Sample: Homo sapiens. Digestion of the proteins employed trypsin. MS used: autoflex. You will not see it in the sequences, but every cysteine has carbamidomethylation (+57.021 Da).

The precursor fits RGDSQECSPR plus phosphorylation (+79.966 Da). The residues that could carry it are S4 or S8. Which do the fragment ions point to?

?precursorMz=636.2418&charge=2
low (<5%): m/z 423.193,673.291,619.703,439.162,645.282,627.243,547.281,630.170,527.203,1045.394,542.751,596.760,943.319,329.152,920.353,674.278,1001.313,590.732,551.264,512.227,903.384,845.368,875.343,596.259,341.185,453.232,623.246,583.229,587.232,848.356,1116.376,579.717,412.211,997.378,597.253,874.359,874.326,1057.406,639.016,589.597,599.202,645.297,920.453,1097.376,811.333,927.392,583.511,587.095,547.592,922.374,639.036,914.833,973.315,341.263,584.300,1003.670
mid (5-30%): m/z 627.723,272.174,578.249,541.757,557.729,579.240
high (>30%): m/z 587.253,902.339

The signal assigned to y3 at 439.162, y4 at 599.202 and b6 at 673.291 is compatible with S8 and not with S4. The modified residue is S8: RGDSQECS(ph)PR.

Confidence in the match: high, 98%
Peaks accounted for:
272.174: y2
329.152: b3
439.162: y3
587.253: precursor-H3PO4^2+
599.202: y4
627.243: precursor-H2O^2+
627.723: precursor-NH3^2+
645.297: a6
673.291: b6
845.368: y7-H3PO4
902.339: b8-H3PO4
943.319: y7
1097.376: b9